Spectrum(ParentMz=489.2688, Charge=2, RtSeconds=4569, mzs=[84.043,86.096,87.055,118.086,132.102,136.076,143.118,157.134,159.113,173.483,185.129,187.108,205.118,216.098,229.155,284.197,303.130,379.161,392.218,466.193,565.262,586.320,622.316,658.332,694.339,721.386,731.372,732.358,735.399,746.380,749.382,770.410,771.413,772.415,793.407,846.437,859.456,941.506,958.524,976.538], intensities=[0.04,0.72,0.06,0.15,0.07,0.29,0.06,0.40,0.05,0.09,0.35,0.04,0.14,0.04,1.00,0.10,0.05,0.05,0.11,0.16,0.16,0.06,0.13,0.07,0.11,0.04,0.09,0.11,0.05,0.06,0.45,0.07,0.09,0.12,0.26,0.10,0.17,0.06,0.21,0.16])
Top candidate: ALVSTNYPL
Probability: 99%
Not ruled out: n/a
Explained intensity: 72%
Cleavages seen: 5 of 8
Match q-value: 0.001
Stretches of unproven order: A1-L2, S4-N6
Assigned peaks:
y1	132.102
y2	229.155
y3	392.218
y6	694.339
y7	793.407
b2	185.129
b3	284.197
b6	586.320
b7	749.382
b8	846.437
b7-H2O	731.372
b7-NH3	732.358
a2	157.134
a7	721.386
int VS-CO	159.113
int VS	187.108
int TN	216.098
int STN	303.130
int TNY	379.161
int STNY	466.193
imm(L/I)	86.096
imm(N)	87.055
imm(Y)	136.076

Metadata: Source species: Homo sapiens. Sample details: run type: fraction series; strain: SK-N-MC expressing HLA-A*02:01; material: cells; health: Ewing sarcoma; treatment: untreated; extract: HLA class I peptides (bb7.2 immunoprecipitation); fraction: 1. These peptides were analyzed without prior protease digestion. Recorded on Orbitrap Fusion.